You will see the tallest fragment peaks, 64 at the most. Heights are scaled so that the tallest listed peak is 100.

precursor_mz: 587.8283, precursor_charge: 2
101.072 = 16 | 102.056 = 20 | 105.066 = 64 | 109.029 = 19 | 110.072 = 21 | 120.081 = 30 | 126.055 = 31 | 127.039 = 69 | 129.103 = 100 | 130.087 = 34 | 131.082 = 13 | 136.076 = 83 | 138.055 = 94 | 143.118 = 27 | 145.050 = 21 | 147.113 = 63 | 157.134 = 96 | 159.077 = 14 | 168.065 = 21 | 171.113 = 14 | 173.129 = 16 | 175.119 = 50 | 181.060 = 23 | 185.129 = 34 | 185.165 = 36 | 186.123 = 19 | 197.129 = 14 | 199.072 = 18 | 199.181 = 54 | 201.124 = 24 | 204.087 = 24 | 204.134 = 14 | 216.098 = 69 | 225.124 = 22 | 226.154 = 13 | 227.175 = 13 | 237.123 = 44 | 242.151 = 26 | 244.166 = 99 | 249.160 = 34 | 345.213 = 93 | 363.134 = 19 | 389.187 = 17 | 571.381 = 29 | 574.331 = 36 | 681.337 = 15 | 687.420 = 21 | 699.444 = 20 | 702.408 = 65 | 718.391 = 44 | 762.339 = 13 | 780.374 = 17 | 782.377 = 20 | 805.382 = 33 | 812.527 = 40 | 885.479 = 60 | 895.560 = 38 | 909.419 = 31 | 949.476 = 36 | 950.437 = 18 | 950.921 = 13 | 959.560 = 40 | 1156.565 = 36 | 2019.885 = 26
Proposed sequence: SQM[Oxidation]LQLITPK
Match probability: 99%
Calculated mass: 1173.6427 Da
Organism: Trypanosoma brucei
Observed mass: 1173.642 Da
Ions assigned:
101.072 → Q immonium
129.103 → y(1)-H2O+
130.087 → y(1)-NH3+
147.113 → y(1)+
199.072 → b(2)-NH3+
216.098 → b(2)+
226.154 → y(2)-H2O+
244.166 → y(2)+
345.213 → y(3)+
363.134 → b(3)+
389.187 → int(QM[Oxidation]L)
571.381 → y(5)+
699.444 → y(6)+
812.527 → y(7)+
895.560 → y(8)-CH4SO+
959.560 → y(8)+

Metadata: Organism(s): Trypanosoma brucei. Recorded for this sample: material: cells; time: bloodstream form. enzyme=trypsin. Data acquired on Q Exactive. Peaks come from MaxQuant's processed lists, in which most multiply charged fragments are given as 1+.